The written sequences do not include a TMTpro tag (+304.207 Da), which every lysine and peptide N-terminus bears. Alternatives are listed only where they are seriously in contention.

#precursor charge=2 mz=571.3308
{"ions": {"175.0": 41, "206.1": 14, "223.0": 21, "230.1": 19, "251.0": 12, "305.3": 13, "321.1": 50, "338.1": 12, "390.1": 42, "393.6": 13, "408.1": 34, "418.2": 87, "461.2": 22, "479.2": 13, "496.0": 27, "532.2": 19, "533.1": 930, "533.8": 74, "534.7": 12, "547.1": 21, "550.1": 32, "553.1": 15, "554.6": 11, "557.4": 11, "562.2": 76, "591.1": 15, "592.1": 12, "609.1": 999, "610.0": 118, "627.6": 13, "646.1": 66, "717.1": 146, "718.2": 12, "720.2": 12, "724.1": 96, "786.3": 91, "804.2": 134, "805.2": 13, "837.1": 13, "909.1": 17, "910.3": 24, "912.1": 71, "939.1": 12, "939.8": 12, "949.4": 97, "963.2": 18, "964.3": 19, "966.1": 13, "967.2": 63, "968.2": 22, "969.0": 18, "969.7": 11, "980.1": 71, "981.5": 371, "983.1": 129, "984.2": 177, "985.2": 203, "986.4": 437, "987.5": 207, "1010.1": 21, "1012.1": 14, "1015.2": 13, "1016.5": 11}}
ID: LDLASYR
Probability: 99%
Monoisotopic mass: 1140.6464 Da
Precursor error: +0.6 ppm
Share of listed intensity explained: 58%
Cleavages seen: 6 of 6
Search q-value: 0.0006
Precursor neutral mass: 1140.647 Da
Fragment assignments:
175.0 y1
321.1 y2-NH3
390.1 a1
408.1 y3-NH3
418.2 b1
496.0 y4
533.1 b2
562.2 precursor-H2O++
609.1 y5
610.0 y5 13C
646.1 b3
717.1 b4
718.2 b4 13C
724.1 y6
786.3 b5-H2O
804.2 b5
805.2 b5 13C
949.4 b6-H2O
967.2 b6
968.2 b6 13C

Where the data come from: Organism(s): Bacillus phage SPO1. Conditions of this sample: material: phage-infected cell lysate; extract: soluble protein after heat treatment (PISA); multiplexed conditions: buffer control, 3′3′-cGAMP 200 µM, 3′3′-cGG 200 µM; heat gradient 48–58 °C. The digest was prepared with trypsin. Recorded with CID fragmentation (instrument: Orbitrap Eclipse). Fragments were measured at unit resolution, so match them within 0.5 m/z.